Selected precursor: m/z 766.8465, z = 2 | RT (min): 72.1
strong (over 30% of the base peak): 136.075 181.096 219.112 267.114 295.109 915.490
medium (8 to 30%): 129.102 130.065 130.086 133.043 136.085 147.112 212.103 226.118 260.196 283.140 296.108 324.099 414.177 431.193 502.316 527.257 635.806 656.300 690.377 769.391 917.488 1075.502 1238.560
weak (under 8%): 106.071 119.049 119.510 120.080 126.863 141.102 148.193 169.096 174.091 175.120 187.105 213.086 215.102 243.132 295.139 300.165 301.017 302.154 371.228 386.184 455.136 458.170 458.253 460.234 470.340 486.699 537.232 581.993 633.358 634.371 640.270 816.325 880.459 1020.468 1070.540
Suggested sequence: YMYC[+57.0215]PQGMLELK
Certainty: secure
Mods: carbamidomethylation on C4; Elemental formula: C68H105N15O19S3; Calculated monoisotopic mass: 1531.6873 Da; Explained intensity: 62%; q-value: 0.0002; Precursor neutral mass: 1531.678 Da; Order taken from the database: Y1-M2, P5-Q6, L9-E10
Ions assigned: 129.102 y1-18, 130.086 y1-17, 133.043 imm. C(cam), 136.075 imm. Y, 147.112 y1, 226.118 PQ internal, 243.132 LE internal, 260.196 y2, 267.114 a2, 283.140 PQG internal, 295.109 b2, 302.154 GML internal, 324.099 YC[+57.0215] internal, 371.228 y3-18, 414.177 PQGM internal, 431.193 GMLE internal, 455.136 MYC[+57.0215] internal, 458.170 b3, 458.253 y8(2+), 502.316 y4, 527.257 PQGML internal, 633.358 y5, 656.300 PQGMLE internal, 690.377 y6, 915.490 y8, 1075.502 y9, 1238.560 y10

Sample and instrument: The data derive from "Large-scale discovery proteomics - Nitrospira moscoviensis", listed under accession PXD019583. The sample was sourced from Nitrospira moscoviensis. Recorded for this sample: run type: fraction series; strain: M-1; genome: NZ_CP011801.1; material: cells; medium: NOB mineral salts medium with nitrite; setting: membrane bioreactor, steady state; extract: soluble protein fraction, high pH reversed-phase fractionated; fraction: high pH fraction 5. Protease: trypsin. Instrument: Q Exactive.